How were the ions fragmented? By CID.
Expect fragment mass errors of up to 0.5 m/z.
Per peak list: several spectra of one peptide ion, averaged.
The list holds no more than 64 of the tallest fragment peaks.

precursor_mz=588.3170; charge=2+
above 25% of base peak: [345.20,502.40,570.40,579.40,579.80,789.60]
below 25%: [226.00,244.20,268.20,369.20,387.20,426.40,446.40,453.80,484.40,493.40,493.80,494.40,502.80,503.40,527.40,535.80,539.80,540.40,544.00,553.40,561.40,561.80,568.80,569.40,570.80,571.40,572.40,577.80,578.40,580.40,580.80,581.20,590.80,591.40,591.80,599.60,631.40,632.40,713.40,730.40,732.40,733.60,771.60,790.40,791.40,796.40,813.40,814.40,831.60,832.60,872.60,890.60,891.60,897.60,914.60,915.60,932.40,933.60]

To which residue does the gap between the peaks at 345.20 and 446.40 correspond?
They sit 101.20 apart, and that matches threonine (T) (residue mass 101.05).

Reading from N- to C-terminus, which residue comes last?
K = lysine.

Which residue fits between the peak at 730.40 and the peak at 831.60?
Subtraction gives 101.20, which matches the residue mass of threonine (T) (101.05).

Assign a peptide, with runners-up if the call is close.
ATLTGTNATTPK [very strong, 99%]

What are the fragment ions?
244.20 y2, 268.20 b3-H2O, 345.20 y3, 369.20 b4-H2O, 387.20 b4, 426.40 b5-H2O, 446.40 y4, 493.40 y10-H2O²⁺, 502.40 y10²⁺, 527.40 b6-H2O, 579.40 precursor-H2O²⁺, 713.40 b8-NH3, 730.40 b8, 732.40 y7, 733.60 y7 13C, 789.60 y8, 790.40 y8 13C, 813.40 b9-H2O, 831.60 b9, 832.60 b9 13C, 872.60 y9-H2O, 890.60 y9, 891.60 y9 13C, 914.60 b10-H2O, 932.40 b10, 933.60 b10 13C

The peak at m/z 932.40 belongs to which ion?
Assignment for m/z 932.40: b10, i.e. the first 10 residues (ATLTGTNATT), charge 1+.

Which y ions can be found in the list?
y2, y3, y4, y7, y8, y9 and y10.

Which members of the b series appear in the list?
b4, b8, b9 and b10.